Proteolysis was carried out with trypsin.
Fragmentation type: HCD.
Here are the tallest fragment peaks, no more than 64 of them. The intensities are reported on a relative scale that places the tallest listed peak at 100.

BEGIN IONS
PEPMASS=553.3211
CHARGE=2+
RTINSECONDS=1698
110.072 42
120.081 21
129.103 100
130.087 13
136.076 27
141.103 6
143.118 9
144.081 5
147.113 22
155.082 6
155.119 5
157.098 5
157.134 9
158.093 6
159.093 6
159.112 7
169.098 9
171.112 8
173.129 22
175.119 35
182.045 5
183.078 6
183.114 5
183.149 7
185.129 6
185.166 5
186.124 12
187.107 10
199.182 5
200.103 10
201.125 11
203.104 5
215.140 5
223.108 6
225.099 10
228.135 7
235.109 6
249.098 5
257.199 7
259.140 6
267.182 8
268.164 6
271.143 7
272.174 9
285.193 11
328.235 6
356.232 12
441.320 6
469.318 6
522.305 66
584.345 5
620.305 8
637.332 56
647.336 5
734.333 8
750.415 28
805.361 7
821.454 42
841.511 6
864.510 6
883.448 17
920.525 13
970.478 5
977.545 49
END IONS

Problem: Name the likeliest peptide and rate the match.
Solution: KGVAIN(+0.98)FVTR (confidence 0.99)

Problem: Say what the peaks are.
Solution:
120.081: immonium F
129.103: internal-GV-CO
143.118: internal-VA-CO
157.098: internal-GV
157.134: internal-AI-CO
158.093: y1-NH3
169.098: b2-NH3
171.112: internal-VA
173.129: internal-VT-CO
175.119: y1
183.114: internal-VT-H2O
185.129: internal-AI
186.124: b2
201.125: internal-VT
228.135: internal-GVA
257.199: a3
259.140: y2-NH3
267.182: b3-H2O
268.164: b3-NH3
285.193: b3
328.235: a4
356.232: b4
441.320: a5
469.318: b5
522.305: y4
584.345: b6
620.305: y5-NH3
637.332: y5
750.415: y6
821.454: y7
920.525: y8
977.545: y9

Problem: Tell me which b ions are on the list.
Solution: b2, b3, b4, b5 and b6.

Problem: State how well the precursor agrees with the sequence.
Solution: The error is -1.4 ppm relative to the theoretical m/z of 553.3218.

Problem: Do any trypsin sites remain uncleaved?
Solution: The peptide has 1, after K1.

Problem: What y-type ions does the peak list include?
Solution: y1, y4, y5, y6, y7, y8 and y9.